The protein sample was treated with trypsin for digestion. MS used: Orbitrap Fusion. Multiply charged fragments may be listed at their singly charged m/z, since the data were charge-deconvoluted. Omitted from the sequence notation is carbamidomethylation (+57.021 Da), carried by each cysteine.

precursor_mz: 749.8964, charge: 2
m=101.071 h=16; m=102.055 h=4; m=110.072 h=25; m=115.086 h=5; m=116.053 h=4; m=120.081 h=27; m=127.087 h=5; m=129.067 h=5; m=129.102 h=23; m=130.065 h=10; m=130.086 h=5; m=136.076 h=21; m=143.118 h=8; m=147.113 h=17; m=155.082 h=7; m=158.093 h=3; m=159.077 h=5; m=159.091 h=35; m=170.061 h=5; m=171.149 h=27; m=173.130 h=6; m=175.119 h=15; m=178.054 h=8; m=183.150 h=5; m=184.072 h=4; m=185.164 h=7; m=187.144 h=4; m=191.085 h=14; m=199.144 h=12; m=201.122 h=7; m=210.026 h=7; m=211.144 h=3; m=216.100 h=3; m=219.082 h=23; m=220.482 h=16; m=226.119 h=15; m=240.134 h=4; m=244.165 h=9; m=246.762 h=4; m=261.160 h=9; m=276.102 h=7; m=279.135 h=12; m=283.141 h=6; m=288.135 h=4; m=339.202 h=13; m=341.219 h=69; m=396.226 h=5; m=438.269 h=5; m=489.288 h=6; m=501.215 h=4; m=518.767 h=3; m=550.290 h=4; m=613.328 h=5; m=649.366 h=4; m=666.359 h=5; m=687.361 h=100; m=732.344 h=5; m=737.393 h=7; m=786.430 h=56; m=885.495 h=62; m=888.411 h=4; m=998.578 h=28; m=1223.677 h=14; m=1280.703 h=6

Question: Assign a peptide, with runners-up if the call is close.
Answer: M[+15.9949]AGPQLVVPVMNAR
Confidence in the match: 0.99

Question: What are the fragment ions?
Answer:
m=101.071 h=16 Q immonium; m=102.055 h=4 unknown; m=110.072 h=25 unknown; m=115.086 h=5 unknown; m=116.053 h=4 unknown; m=120.081 h=27 unknown; m=127.087 h=5 unknown; m=129.067 h=5 unknown; m=129.102 h=23 unknown; m=130.065 h=10 unknown; m=130.086 h=5 unknown; m=136.076 h=21 unknown; m=143.118 h=8 unknown; m=147.113 h=17 unknown; m=155.082 h=7 b(2)-CH4SO; m=158.093 h=3 y(1)-NH3; m=159.077 h=5 unknown; m=159.091 h=35 unknown; m=170.061 h=5 unknown; m=171.149 h=27 unknown; m=173.130 h=6 unknown; m=175.119 h=15 y(1); m=178.054 h=8 unknown; m=183.150 h=5 unknown; m=184.072 h=4 unknown; m=185.164 h=7 unknown; m=187.144 h=4 unknown; m=191.085 h=14 a(2); m=199.144 h=12 unknown; m=201.122 h=7 unknown; m=210.026 h=7 unknown; m=211.144 h=3 unknown; m=216.100 h=3 unknown; m=219.082 h=23 b(2); m=220.482 h=16 unknown; m=226.119 h=15 int. AGP; m=240.134 h=4 unknown; m=244.165 h=9 unknown; m=246.762 h=4 unknown; m=261.160 h=9 unknown; m=276.102 h=7 b(3); m=279.135 h=12 unknown; m=283.141 h=6 int. GPQ; m=288.135 h=4 unknown; m=339.202 h=13 int. PQL; m=341.219 h=69 int. QLV; m=396.226 h=5 int. GPQL; m=438.269 h=5 int. PQLV; m=489.288 h=6 unknown; m=501.215 h=4 b(5); m=518.767 h=3 unknown; m=550.290 h=4 unknown; m=613.328 h=5 unknown; m=649.366 h=4 b(7)-CH4SO; m=666.359 h=5 unknown; m=687.361 h=100 y(6); m=732.344 h=5 unknown; m=737.393 h=7 unknown; m=786.430 h=56 y(7); m=885.495 h=62 y(8); m=888.411 h=4 unknown; m=998.578 h=28 y(9); m=1223.677 h=14 y(11); m=1280.703 h=6 y(12)